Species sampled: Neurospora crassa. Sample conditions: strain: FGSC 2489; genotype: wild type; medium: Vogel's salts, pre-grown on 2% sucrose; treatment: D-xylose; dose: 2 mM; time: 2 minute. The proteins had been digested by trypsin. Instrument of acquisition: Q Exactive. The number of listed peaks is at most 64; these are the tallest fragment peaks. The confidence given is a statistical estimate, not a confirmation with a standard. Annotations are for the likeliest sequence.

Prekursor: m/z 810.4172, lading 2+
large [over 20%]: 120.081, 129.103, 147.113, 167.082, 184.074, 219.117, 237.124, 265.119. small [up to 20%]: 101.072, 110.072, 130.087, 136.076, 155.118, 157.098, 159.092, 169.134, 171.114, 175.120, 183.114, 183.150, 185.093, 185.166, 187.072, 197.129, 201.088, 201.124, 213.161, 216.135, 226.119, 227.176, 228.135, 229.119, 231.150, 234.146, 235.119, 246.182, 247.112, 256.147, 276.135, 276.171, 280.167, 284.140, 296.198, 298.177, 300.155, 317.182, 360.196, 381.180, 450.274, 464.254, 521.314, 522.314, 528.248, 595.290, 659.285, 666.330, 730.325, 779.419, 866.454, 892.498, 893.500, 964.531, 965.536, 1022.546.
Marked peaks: 129.103: y1-18, 120.081: imm(F), 147.113: y1, 234.146: y2, 130.087: y1-17, 666.330: y6-64, 892.498: y8-64, 528.248: y4, 381.180: y3, 730.325: y6, 276.171: b2, 595.290: y5-64, 317.182: y3-64, 659.285: y5, 216.135: y2-18
Likeliest peptide: KFSATELIAMFM(ox)SK
ID confidence: 0.90
Elemental formula: C73H118N16O21S2 | Calculated mass: 1618.8099 Da | Intensity explained: 32% | Source protein: Heat shock protein hsp88 (hsp88, O74225) | Protein positions: 110-123 | Taxon: Neurospora crassa | Observed mass: 1618.820 Da